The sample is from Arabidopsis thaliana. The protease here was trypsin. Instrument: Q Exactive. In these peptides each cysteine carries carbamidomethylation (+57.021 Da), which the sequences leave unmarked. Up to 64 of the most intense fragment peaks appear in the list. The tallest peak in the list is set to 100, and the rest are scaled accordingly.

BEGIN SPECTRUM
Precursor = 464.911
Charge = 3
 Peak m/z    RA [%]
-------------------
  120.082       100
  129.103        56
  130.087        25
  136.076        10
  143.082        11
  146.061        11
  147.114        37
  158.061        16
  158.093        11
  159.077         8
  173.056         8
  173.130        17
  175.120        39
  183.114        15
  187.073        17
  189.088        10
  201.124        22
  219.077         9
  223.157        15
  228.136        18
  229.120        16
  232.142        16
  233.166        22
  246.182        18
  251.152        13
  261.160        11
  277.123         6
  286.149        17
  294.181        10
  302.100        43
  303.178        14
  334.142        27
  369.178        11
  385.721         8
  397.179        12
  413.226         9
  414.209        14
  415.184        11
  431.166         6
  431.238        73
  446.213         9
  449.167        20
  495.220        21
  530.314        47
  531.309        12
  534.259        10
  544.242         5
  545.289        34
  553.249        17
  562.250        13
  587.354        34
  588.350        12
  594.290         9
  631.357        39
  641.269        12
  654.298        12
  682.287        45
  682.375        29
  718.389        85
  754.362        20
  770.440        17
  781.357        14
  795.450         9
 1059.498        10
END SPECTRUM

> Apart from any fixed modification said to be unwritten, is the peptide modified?
No modification to report.

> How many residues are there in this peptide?
Its length is 12 residues.

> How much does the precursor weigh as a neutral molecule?
1391.711 Da = 3 × (m/z − 1.00728).

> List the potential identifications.
LDGEFISTVQQR
Probability correct: 99%

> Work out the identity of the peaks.
175.120 y1+; 303.178 y2+; 431.238 y3+; 530.314 y4+; 631.357 y5+; 718.389 y6+; 229.120 b2+; 415.184 b4+; 562.250 b5+; 158.093 y1-NH3+; 286.149 y2-NH3+; 413.226 y3-H2O+; 414.209 y3-NH3+; 545.289 y9-H2O++; 397.179 b4-H2O+; 544.242 b5-H2O+; 201.124 a2+; 534.259 a5+; 159.077 int(GE-CO); 173.056 int(DG); 187.073 int(GE); 189.088 int(ST); 228.136 int(VQ); 233.166 int(FI-CO); 261.160 int(FI); 302.100 int(DGE); 334.142 int(GEF); 449.167 int(DGEF); 120.082 F immonium

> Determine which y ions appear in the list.
y1, y2, y3, y4, y5 and y6.